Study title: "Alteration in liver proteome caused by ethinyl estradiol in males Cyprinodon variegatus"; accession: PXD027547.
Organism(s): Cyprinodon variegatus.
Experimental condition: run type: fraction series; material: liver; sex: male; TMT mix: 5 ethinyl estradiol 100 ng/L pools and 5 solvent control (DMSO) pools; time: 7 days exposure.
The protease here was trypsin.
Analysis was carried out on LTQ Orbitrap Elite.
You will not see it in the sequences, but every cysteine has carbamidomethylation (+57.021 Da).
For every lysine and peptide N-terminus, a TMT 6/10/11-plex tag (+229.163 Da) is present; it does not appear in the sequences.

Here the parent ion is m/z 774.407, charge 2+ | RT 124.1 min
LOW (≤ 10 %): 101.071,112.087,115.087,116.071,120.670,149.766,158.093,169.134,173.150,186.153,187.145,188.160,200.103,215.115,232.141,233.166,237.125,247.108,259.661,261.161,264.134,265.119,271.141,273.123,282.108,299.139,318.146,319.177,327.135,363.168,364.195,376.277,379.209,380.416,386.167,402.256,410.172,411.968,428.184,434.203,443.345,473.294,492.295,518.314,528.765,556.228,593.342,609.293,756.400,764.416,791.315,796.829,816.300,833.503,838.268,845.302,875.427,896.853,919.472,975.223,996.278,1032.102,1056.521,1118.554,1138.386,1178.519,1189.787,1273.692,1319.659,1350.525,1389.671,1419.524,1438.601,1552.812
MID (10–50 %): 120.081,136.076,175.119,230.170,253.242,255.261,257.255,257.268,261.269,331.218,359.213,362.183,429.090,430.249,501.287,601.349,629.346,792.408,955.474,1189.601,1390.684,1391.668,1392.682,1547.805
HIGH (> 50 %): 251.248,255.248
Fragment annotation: 175.119 -> y(1) +R, 232.141 -> y(2) +G, 379.209 -> y(3) +F, 492.295 -> y(4) +L, 593.342 -> y(5) +T, 756.400 -> y(6) +Y, 919.472 -> y(7) +Y, 1118.554 -> y(9) +AQ, 1189.601 -> y(10) +A, 359.213 -> b(1) +E, 430.249 -> b(2) +A, 501.287 -> b(3) +A, 629.346 -> b(4) +Q, 792.408 -> b(5) +Y, 955.474 -> b(6) +Y, 1056.521 -> b(7) +T, 158.093 -> y(1)-NH3, 215.115 -> y(2)-NH3, 362.183 -> y(3)-NH3, 331.218 -> a(1), 402.256 -> a(2), 473.294 -> a(3), 601.349 -> a(4), 764.416 -> a(5), 1547.805 -> precursor, 271.141 -> internal-AAQ, 363.168 -> internal-AQY, 410.172 -> internal-YYT-H2O, 428.184 -> internal-YYT, 434.203 -> internal-AAQY, 101.071 -> Q immonium, 112.087 -> R-NH3 immonium, 120.081 -> F immonium, 136.076 -> Y immonium, 230.170 -> whole tag
Likeliest peptide: EAAQYYTLFGR (almost certain, 99%)
Modifications: only the fixed ones
Calculated mass: 1546.7983 Da
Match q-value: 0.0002
Taxon: Cyprinodon variegatus
Precursor neutral mass: 1546.799 Da
Order not fixed by the main ion series: none